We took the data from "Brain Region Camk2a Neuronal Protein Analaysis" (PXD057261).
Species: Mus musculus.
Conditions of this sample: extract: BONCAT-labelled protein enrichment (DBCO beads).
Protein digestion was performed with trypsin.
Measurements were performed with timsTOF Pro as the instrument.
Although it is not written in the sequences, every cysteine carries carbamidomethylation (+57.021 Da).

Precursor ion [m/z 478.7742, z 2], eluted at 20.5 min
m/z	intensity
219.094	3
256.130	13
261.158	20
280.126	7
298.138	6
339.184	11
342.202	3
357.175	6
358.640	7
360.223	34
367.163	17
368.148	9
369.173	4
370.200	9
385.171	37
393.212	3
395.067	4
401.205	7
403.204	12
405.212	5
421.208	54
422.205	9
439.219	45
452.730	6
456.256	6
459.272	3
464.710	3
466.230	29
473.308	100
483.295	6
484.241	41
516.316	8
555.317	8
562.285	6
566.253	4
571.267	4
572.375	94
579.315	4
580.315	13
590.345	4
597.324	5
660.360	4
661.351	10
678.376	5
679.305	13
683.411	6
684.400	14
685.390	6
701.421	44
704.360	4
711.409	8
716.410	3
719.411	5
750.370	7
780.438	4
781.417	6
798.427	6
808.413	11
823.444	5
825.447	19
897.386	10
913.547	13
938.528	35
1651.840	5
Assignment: [+27.9949]-LNEVIVNK (0.65); or anything else (0.35)
Assigned peaks:
219.094	3	?
256.130	13	b2
261.158	20	y2
280.126	7	?
298.138	6	?
339.184	11	?
342.202	3	y6-H2O++
357.175	6	a3
358.640	7	?
360.223	34	y3
367.163	17	b3-H2O
368.148	9	b3-NH3
369.173	4	?
370.200	9	?
385.171	37	b3
393.212	3	?
395.067	4	?
401.205	7	?
403.204	12	?
405.212	5	?
421.208	54	?
422.205	9	?
439.219	45	?
452.730	6	?
456.256	6	?
459.272	3	?
464.710	3	?
466.230	29	b4-H2O
473.308	100	y4
483.295	6	?
484.241	41	b4
516.316	8	?
555.317	8	?
562.285	6	?
566.253	4	?
571.267	4	?
572.375	94	y5
579.315	4	b5-H2O
580.315	13	?
590.345	4	?
597.324	5	b5
660.360	4	?
661.351	10	?
678.376	5	b6-H2O
679.305	13	?
683.411	6	y6-H2O
684.400	14	y6-NH3
685.390	6	?
701.421	44	y6
704.360	4	?
711.409	8	?
716.410	3	?
719.411	5	?
750.370	7	?
780.438	4	?
781.417	6	?
798.427	6	y7-NH3
808.413	11	?
823.444	5	?
825.447	19	?
897.386	10	?
913.547	13	?
938.528	35	?
1651.840	5	?